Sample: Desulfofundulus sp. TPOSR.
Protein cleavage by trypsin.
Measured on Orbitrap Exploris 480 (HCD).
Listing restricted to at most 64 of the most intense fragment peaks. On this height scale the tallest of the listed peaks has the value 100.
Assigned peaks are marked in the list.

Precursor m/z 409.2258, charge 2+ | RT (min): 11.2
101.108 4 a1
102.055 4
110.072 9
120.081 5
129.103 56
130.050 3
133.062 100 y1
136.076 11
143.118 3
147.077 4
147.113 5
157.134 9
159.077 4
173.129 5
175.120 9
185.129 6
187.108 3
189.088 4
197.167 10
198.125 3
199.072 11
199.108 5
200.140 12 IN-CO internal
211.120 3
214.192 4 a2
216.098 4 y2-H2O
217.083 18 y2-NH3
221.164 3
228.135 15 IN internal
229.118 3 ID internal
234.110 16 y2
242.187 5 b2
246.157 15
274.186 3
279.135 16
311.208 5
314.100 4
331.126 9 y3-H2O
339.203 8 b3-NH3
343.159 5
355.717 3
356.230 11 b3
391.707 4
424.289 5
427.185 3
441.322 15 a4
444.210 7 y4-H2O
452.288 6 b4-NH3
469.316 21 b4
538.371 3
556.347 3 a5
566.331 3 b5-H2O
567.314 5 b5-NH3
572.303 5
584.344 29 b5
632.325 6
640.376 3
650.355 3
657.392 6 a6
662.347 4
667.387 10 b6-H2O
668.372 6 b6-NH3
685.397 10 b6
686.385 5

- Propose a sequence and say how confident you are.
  {"KINIDTN": "very high"}

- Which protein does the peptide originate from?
  Fructose-bisphosphate aldolase, class II (SAMN02745219_02846, A0A1M6KCB1, Desulfofundulus thermosubterraneus), residues 228 to 234.